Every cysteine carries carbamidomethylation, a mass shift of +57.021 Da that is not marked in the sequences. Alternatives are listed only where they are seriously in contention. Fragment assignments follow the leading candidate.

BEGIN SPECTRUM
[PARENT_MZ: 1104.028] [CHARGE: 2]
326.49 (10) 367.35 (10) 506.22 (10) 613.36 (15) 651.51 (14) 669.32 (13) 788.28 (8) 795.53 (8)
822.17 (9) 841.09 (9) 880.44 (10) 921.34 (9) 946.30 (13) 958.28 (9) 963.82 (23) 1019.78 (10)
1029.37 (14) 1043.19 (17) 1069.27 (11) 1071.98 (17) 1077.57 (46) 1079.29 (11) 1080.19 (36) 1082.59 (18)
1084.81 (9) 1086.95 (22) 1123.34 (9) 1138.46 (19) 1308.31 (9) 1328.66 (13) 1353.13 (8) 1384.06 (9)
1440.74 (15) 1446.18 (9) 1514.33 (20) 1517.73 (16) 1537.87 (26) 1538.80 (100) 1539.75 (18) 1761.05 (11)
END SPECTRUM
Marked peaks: b4-H2O at 367.35, y4 at 506.22, b7-H2O at 651.51, b7 at 669.32, y11 at 1328.66, y13 at 1538.80, y13 M+1 at 1539.75
Top candidate: EAALGNIPIIAFCDTDSPM(+15.99)R, tentative, 60%
Precursor neutral mass: 2206.041 Da

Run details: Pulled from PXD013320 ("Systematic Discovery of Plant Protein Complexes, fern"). The sample originates from Ceratopteris richardii. Cleaved with trypsin. Data acquired on Orbitrap Fusion. Fragment m/z values are accurate only to about 0.5.